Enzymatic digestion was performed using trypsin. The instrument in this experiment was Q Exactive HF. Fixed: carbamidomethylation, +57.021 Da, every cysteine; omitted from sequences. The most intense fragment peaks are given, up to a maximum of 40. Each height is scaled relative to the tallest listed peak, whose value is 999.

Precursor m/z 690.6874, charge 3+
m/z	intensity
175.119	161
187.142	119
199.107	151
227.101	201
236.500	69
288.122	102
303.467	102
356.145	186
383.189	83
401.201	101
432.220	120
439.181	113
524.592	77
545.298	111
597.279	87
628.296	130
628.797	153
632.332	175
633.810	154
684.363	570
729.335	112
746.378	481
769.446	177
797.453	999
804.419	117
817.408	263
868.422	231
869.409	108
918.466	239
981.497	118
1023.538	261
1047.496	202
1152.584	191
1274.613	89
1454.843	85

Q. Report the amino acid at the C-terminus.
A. Arginine, written R.

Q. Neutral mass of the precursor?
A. 2069.040 Da, which is the difference m/z − 1.00728 multiplied by 3.

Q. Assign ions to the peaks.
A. 175.119 y1; 432.220 y3; 545.298 y4; 632.332 y5; 746.378 y6; 817.408 y7; 918.466 y8; 1047.496 y9; 684.363 b6; 797.453 b7; 1023.538 b9; 1152.584 b10; 729.335 y6-NH3; 628.296 y11-H2O++; 628.797 y11-NH3++; 199.107 internal PE-CO; 227.101 internal PE; 356.145 internal PEE

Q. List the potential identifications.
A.
1) LLDRGEIPEETANSLQER: 0.99

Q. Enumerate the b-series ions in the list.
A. b6, b7, b9 and b10.